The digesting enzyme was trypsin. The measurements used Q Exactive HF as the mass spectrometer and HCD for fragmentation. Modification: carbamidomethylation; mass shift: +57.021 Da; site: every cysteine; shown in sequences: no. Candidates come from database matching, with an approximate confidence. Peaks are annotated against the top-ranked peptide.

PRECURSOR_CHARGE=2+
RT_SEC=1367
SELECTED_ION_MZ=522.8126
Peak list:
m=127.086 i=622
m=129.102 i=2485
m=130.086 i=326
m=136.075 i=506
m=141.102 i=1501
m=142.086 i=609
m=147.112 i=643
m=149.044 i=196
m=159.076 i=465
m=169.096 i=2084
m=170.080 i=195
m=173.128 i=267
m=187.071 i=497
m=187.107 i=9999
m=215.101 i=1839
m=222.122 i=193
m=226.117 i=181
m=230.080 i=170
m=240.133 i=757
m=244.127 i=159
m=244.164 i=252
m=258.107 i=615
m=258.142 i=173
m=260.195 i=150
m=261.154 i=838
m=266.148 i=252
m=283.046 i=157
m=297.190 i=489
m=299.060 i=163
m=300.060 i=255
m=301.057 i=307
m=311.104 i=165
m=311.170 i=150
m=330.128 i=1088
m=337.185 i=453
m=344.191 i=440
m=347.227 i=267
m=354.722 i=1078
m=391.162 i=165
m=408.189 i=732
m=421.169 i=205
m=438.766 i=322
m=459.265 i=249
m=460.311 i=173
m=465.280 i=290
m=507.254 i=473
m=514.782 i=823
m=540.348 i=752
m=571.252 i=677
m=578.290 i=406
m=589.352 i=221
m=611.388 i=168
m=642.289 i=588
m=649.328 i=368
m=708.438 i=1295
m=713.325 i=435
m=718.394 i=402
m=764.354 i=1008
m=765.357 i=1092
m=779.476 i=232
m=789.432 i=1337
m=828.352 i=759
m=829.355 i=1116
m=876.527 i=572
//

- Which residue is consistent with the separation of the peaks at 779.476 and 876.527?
  A residue mass of 97.053, that of proline (P), matches the observed gap of 97.051.

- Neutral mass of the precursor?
  1043.611 Da [(m/z − 1.00728) × 2].

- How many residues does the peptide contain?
  Its length is 11 residues.

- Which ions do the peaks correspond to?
    147.11 y1
  244.16 y2
  540.35 y5
  611.39 y6
  708.44 y7
  354.72 y7(2+)
  779.48 y8
  876.53 y9
  438.77 y9(2+)
  169.10 b2
  266.15 b3
  337.19 b4
  129.10 y1-H2O
  130.09 y1-NH3
  141.10 a2
  240.13 internal APA
  297.19 internal PAK
  465.28 internal PAPAK

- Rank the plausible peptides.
  PAPAPAPAKPK
Assignment confidence: 99%

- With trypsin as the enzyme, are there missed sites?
  No missed cleavages.

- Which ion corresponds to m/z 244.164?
  m/z 244.164 represents y2, namely the last 2 residues (PK), charge 1+.

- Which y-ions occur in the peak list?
  y1, y2, y5, y6, y7, y8 and y9.

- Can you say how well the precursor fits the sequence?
  From the calculated m/z, 522.8137, an error of -2.0 ppm follows.